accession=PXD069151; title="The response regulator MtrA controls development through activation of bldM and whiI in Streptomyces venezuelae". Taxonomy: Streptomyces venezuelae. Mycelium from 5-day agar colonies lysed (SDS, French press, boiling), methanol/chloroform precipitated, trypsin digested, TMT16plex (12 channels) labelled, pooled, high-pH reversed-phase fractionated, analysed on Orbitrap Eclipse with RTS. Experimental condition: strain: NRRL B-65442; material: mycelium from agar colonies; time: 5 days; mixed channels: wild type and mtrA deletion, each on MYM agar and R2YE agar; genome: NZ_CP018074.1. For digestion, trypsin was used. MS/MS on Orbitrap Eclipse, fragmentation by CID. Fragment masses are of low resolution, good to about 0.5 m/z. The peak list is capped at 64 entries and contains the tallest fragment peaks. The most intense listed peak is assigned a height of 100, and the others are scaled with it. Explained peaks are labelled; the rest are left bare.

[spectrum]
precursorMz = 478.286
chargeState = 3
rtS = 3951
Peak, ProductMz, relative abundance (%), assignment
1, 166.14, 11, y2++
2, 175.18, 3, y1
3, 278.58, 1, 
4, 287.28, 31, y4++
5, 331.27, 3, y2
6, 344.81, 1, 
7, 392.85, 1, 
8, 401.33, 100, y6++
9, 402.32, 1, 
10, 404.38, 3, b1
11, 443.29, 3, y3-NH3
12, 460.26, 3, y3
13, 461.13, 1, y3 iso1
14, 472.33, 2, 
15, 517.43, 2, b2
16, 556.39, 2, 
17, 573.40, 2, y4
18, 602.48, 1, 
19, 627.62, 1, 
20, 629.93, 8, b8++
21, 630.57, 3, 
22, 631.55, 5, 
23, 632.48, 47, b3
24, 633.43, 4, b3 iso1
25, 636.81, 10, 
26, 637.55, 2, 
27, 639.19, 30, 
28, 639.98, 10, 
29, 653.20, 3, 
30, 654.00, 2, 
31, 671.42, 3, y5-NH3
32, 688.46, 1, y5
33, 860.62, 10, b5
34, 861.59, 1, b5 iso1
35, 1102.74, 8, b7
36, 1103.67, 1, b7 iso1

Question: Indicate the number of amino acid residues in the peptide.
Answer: Peptide length = 9 residues.

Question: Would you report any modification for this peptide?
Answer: The answer is yes: a TMTpro tag on the N-terminus.

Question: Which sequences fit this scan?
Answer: (+304.21)-VIDIDLERR (prob. 0.99)

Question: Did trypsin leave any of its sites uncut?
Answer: 1 in total, after R8.

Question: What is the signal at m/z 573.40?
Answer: The ion observed at m/z 573.40 is y4. It represents the last 4 residues (LERR), charge 1+.

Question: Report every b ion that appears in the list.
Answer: b1, b2, b3, b5, b7 and b8.

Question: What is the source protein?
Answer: Small ribosomal subunit protein bS1 (DEJ46_29925, A0A5P2AX31), residues 353 to 361 (other genes whose proteins hold it: 4).